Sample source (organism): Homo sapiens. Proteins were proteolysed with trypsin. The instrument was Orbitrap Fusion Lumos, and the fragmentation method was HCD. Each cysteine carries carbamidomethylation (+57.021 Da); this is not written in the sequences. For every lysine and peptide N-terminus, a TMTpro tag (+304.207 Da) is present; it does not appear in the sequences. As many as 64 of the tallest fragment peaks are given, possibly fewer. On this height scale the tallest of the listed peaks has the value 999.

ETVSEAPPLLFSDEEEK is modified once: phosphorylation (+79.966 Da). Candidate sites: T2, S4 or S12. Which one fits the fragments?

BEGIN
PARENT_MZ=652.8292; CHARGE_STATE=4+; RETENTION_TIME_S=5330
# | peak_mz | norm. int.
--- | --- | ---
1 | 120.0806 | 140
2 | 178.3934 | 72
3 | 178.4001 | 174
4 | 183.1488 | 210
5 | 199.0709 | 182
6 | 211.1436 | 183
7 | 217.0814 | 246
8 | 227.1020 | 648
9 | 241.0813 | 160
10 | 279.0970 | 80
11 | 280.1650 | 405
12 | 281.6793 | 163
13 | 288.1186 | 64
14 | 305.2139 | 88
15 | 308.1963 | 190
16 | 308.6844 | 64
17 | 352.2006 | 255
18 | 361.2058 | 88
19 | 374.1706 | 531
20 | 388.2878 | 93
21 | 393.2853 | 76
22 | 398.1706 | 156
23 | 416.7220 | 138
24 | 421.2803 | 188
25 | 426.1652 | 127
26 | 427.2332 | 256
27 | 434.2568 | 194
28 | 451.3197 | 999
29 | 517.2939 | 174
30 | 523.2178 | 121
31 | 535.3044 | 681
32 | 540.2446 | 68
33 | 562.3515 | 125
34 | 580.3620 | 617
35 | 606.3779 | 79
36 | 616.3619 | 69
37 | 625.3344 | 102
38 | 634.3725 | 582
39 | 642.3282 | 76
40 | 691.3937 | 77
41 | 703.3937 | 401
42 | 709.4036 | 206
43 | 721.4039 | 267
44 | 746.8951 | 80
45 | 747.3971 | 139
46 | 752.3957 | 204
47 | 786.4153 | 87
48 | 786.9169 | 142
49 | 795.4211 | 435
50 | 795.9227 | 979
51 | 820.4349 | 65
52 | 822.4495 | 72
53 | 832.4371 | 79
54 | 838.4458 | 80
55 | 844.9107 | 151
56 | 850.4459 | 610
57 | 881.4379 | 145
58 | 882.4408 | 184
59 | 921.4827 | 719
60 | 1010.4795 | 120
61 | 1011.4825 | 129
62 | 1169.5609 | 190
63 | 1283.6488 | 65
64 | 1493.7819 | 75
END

There is a fit between b(4) at 721.4039, b(5) at 850.4459 and b(6) at 921.4827 and S12, and none between b(4) at 721.4039, b(5) at 850.4459 and b(6) at 921.4827 and S4. The modification must be on S12, not on T2, to fit b(2) at 535.3044, b(5) at 850.4459 and b(6) at 921.4827. The modified site is S12, giving ETVSEAPPLLFS[+79.9663]DEEEK.

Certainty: firm
Assigned peaks:
| m/z | ion |
|---|---|
| 451.3197 | y(1) |
| 580.3620 | y(2) |
| 709.4036 | y(3) |
| 838.4458 | y(4) |
| 434.2568 | b(1) |
| 535.3044 | b(2) |
| 634.3725 | b(3) |
| 721.4039 | b(4) |
| 850.4459 | b(5) |
| 921.4827 | b(6) |
| 562.3515 | y(2)-H2O |
| 281.6793 | y(2)-H2O++ |
| 691.3937 | y(3)-H2O |
| 820.4349 | y(4)-H2O |
| 1169.5609 | y(7)-H3PO4 |
| 746.8951 | y(10)-H3PO4++ |
| 795.4211 | y(11)-H3PO4++ |
| 517.2939 | b(2)-H2O |
| 616.3619 | b(3)-H2O |
| 703.3937 | b(4)-H2O |
| 832.4371 | b(5)-H2O |
| 606.3779 | a(3) |
| 822.4495 | a(5) |
| 183.1488 | int. PL-CO |
| 199.0709 | int. SE-H2O |
| 211.1436 | int. PL |
| 217.0814 | int. SE |
| 288.1186 | int. SEA |
| 308.1963 | int. PPL |
| 421.2803 | int. PPLL |
| 120.0806 | immonium F |
| 305.2139 | whole tag |
| 747.3971 | y(10)-H3PO4++ isotope |